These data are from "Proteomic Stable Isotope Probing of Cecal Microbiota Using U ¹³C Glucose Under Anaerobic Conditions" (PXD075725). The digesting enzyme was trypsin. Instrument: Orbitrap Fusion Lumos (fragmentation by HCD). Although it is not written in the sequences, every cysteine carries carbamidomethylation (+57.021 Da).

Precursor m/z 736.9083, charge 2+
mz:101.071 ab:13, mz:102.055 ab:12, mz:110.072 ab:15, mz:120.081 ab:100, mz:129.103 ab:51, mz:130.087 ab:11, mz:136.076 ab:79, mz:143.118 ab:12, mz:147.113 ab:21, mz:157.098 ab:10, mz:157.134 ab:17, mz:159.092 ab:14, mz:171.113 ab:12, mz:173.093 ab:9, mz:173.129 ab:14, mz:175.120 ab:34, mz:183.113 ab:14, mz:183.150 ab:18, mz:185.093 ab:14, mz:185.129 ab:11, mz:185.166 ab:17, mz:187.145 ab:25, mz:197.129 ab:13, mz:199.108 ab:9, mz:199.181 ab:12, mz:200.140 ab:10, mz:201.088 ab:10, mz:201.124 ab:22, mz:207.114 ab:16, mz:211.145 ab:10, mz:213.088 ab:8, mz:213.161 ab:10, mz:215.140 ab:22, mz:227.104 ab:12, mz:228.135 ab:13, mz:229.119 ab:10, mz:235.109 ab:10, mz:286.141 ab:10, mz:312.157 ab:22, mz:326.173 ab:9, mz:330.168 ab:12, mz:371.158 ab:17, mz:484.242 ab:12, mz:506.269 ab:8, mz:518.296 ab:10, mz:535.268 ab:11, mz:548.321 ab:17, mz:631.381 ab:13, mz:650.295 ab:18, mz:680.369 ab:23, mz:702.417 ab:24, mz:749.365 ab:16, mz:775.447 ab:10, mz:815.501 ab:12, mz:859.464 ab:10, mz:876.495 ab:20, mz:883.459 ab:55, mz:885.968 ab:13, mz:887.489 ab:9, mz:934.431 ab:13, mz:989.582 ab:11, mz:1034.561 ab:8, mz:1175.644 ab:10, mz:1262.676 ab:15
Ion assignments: 175.120 is y1, 548.321 is y4, 775.447 is y6, 876.495 is y7, 989.582 is y8, 1175.644 is y10, 1262.676 is y11, 680.369 is y12^2, 211.145 is b2, 484.242 is b5, 859.464 is y7-17, 183.150 is a2, 371.158 is internal-PSGE, 102.055 is Imm-E, 136.076 is Imm-Y
Interpretation: IPSGEITNLPYLR - 0.99
Molecular formula: C67H109N17O20 | Monoisotopic mass: 1471.8035 Da | Mass error: -1.0 ppm | Matched intensity: 26% | Cleavages seen: 8 of 12 | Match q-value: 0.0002 | Stretches of unproven order: G4-E5, N8-L9, P10-L12